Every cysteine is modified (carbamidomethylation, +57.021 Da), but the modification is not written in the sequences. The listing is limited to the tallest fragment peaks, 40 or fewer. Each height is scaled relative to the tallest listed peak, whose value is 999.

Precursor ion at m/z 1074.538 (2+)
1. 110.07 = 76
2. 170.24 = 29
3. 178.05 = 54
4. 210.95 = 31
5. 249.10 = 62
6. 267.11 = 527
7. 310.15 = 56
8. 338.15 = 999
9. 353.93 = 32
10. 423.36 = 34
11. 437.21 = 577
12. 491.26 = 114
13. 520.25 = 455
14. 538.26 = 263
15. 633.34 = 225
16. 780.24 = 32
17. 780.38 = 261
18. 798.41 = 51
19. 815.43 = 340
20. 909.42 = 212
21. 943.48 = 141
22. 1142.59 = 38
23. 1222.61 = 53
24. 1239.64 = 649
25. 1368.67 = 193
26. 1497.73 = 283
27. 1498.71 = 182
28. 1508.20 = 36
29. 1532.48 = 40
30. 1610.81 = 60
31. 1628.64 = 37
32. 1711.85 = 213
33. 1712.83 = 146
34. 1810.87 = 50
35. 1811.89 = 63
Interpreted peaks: 110.07 H immonium; 249.10 b2-18; 267.11 b2; 310.15 a3; 338.15 b3; 437.21 b4; 491.26 y4; 520.25 b5-18; 538.26 b5; 633.34 b6-18; 780.38 b7; 798.41 y7-17; 815.43 y7; 909.42 b8; 943.48 y8; 1142.59 y10; 1222.61 y11-17; 1239.64 y11; 1368.67 y12; 1497.73 y13; 1610.81 y14; 1711.85 y15
Putative peptide: [Acetyl]-SHAVTIEEPQAQPQVSQTR
ID confidence: near certain
Other possibilities: none close
Backbone bonds with an ion: 11 of 18; Protein: Cilia- and flagella-associated protein 91 (CFAP91, Q7Z4T9); Protein's organism: Homo sapiens; Neutral mass: 2147.061 Da

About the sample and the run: Sample from Homo sapiens. The sample: material: ejaculated spermatozoa. Proteins were proteolysed with trypsin. For these spectra the fragmentation method was HCD.